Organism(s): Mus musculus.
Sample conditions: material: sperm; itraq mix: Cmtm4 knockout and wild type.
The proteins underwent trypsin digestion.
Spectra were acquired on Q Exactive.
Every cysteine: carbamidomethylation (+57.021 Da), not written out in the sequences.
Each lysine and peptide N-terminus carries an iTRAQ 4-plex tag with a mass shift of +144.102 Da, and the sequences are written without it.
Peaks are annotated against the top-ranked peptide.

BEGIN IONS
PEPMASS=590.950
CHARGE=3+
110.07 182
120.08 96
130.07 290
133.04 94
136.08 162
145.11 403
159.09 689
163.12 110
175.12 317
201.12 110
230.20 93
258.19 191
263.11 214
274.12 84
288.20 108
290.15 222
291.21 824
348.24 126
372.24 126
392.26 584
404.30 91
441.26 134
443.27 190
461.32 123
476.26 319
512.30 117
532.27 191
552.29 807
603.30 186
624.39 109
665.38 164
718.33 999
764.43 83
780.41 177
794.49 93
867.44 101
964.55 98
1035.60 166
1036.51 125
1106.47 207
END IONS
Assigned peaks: 291.21: y1 +K, 392.26: y2 +T, 552.29: y3 +C, 665.38: y4 +I, 780.41: y5 +D, 867.44: y6 +S, 258.19: b1 +I, 372.24: b2 +N, 532.27: b3 +C, 603.30: b4 +A, 718.33: b5 +D, 1106.47: b8 +WSD, 230.20: a1, 274.12: WS internal, 133.04: imm(C(cam)), 159.09: imm(W), 145.11: whole tag
Proposed peptide: INCADWSDICTK, 99%
Elemental formula: C69[13C]6H119N19[15N]2O24S2
Theoretical neutral mass: 1769.8320 Da
Explained intensity: 62%
Bonds covered: 11 of 11
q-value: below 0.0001
Organism: Mus musculus
Neutral mass: 1769.828 Da
Residues whose order the peaks leave open: none